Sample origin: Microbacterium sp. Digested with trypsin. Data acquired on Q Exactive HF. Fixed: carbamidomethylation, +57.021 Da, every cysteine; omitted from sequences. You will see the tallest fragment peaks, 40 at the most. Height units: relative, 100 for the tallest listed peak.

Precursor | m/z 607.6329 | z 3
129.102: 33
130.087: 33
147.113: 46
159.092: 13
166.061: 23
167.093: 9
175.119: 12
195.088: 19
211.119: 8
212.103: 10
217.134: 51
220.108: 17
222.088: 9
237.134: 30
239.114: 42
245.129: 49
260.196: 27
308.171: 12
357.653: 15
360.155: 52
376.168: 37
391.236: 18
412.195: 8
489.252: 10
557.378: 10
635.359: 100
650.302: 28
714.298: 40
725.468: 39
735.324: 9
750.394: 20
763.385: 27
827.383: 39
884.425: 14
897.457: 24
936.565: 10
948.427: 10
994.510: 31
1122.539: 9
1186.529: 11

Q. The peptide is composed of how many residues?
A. 15 residues long.

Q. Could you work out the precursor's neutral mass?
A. (m/z − 1.00728) × 3 = 1819.877 Da.

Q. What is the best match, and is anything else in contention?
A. THM(ox)RGDLPFDPFMIK
Est. probability: 0.99

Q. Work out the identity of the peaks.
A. {"129.102": "y1-H2O", "130.087": "y1-NH3", "147.113": "y1", "211.119": "a2", "217.134": "int. PF-CO", "239.114": "b2", "245.129": "int. PF", "260.196": "y2", "357.653": "b6^2+", "360.155": "int. PFD", "376.168": "int. PFM", "391.236": "y3", "489.252": "int. PFMI", "635.359": "y5", "650.302": "b6-CH4SO", "714.298": "b6", "750.394": "y6", "763.385": "b7-CH4SO", "827.383": "b7", "897.457": "y7", "994.510": "y8", "1122.539": "b10-CH4SO", "1186.529": "b10"}

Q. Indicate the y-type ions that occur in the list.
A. y1, y2, y3, y5, y6, y7 and y8.